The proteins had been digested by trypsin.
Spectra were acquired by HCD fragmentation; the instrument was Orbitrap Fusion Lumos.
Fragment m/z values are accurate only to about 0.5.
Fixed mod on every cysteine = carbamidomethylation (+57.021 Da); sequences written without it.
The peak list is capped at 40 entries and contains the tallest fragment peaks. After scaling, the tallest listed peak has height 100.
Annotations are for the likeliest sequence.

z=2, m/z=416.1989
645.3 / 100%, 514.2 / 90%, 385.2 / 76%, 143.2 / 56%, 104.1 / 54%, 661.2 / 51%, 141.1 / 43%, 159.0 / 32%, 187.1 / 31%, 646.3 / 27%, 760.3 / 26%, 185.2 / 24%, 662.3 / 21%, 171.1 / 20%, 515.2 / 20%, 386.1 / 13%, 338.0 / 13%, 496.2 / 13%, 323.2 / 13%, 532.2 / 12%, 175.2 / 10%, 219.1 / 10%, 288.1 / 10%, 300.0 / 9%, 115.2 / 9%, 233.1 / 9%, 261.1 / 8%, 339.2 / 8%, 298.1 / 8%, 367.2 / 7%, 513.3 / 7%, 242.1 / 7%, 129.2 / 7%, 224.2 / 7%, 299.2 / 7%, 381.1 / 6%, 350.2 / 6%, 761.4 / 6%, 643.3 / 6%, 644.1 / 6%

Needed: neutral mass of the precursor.
830.383 Da [(m/z − 1.00728) × 2].

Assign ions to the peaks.
185.2 = y1+, 298.1 = y2+, 385.2 = y3+, 514.2 = y4+, 645.3 = y5+, 323.2 = y5++, 760.3 = y6+, 187.1 = b2+, 367.2 = y3-H2O+, 496.2 = y4-H2O+, 300.0 = b3-H2O+, 159.0 = a2+, 104.1 = Imm-M, 386.1 = y3+ iso1, 515.2 = y4+ iso1, 646.3 = y5+ iso1, 761.4 = y6+ iso1

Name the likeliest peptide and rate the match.
ADMESLR(+10.01)
P(correct): 99%
Alternatives: none